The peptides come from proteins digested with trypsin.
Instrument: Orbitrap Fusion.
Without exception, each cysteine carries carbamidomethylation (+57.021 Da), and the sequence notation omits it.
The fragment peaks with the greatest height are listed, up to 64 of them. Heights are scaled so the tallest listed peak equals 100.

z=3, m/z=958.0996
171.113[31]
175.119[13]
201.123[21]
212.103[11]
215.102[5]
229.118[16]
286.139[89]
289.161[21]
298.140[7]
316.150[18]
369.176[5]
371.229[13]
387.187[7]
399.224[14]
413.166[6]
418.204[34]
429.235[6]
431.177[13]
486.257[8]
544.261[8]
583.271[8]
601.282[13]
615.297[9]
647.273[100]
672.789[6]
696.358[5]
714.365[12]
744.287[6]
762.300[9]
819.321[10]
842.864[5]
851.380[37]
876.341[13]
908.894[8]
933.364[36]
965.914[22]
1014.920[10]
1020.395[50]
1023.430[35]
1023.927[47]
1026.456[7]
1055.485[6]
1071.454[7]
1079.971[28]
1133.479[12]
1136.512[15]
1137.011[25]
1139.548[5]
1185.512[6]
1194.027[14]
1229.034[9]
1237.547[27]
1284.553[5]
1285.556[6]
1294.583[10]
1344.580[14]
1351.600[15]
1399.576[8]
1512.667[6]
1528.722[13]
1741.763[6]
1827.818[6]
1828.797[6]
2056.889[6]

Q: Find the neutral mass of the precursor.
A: The value is 2871.277 Da, the product of (m/z − 1.00728) and 3.

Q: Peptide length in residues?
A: 28 amino acid residues.

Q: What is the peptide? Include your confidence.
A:
  AVDLSDLIDNDSRNPNLSGGGDGGDENR, very strong, 99%

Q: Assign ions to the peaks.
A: 171.113 b2; 175.119 y1; 201.123 internal LS; 212.103 internal NP; 215.102 internal VD; 229.118 internal DL; 286.139 b3; 289.161 y2; 298.140 internal DLS-H2O; 316.150 internal DLS; 371.229 a4; 399.224 b4; 418.204 y3; 429.235 internal LSDL; 431.177 internal DLSD; 486.257 b5; 583.271 b6-H2O; 601.282 b6; 647.273 y6; 672.789 y14^2; 696.358 b7-H2O; 714.365 b7; 744.287 y7-H2O; 762.300 y7; 819.321 y8; 842.864 y17-NH3^2; 851.380 y17^2; 876.341 y9; 908.894 y18^2; 933.364 y10; 965.914 y19^2; 1014.920 y20-NH3^2; 1020.395 y11; 1023.430 y20^2; 1023.927 y20^2 iso1; 1071.454 y21-NH3^2; 1079.971 y21^2; 1133.479 y12; 1136.512 y22^2; 1137.011 y22^2 iso1; 1185.512 y23-NH3^2; 1194.027 y23^2; 1229.034 y24-NH3^2; 1237.547 y24^2; 1344.580 y14; 1351.600 y26^2; 1528.722 b14

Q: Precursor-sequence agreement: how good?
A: Calculated m/z 958.1028 implies an error of -3.4 ppm.

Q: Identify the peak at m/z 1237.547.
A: m/z 1237.547 is identified as y24^2, representing the last 24 residues (SDLIDNDSRNPNLSGGGDGGDENR), charge 2+.